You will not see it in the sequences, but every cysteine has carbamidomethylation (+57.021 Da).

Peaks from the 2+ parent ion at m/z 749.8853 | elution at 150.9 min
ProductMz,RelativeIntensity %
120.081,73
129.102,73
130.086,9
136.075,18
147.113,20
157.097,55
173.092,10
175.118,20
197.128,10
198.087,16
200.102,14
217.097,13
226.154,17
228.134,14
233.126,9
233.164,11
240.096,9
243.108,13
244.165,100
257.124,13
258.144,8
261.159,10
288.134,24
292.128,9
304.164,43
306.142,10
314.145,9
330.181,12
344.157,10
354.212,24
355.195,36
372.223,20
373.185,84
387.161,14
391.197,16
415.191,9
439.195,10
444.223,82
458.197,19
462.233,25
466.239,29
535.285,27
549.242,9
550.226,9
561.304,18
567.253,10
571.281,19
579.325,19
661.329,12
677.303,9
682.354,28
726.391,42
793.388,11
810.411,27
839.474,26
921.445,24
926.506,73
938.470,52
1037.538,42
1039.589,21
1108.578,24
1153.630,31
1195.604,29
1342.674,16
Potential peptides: {"(carb)-IFSAVQQFYQPK": 0.99}
Mods: carbamylation on the N-terminus; Molecular formula: C71H103N17O19; Error: -3.7 ppm; Intensity explained: 68%; From protein: Fanconi anemia group I protein (FANCI, Q9NVI1); Observed mass: 1497.756 Da
What each peak is: {"120.081": "F immonium", "129.102": "a1+", "130.086": "y1-NH3+", "136.075": "Y immonium", "147.113": "y1+", "157.097": "b1+", "226.154": "y2-H2O+", "228.134": "int. VQ", "244.165": "y2+", "257.124": "int. QQ", "258.144": "int. SAV", "288.134": "int. FSA-H2O", "292.128": "int. YQ", "304.164": "b2+", "306.142": "int. FSA", "354.212": "y3-H2O+", "355.195": "y3-NH3+", "372.223": "y3+", "373.185": "b3-H2O+", "391.197": "b3+", "439.195": "int. QFY", "444.223": "b4-H2O+", "462.233": "b4+", "535.285": "y4+", "561.304": "b5+", "567.253": "int. QQFY", "682.354": "y5+", "793.388": "y6-NH3+", "810.411": "y6+", "921.445": "y7-NH3+", "938.470": "y7+", "1037.538": "y8+", "1108.578": "y9+", "1195.604": "y10+", "1342.674": "y11+"}

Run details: Sampled organism(s): Homo sapiens. Conditions of this sample: run type: fraction series; strain: HEK293; material: cells; dose: 1 mg peptide; fraction: 04. Proteins were cut into peptides with trypsin. Precursor fragmentation: HCD.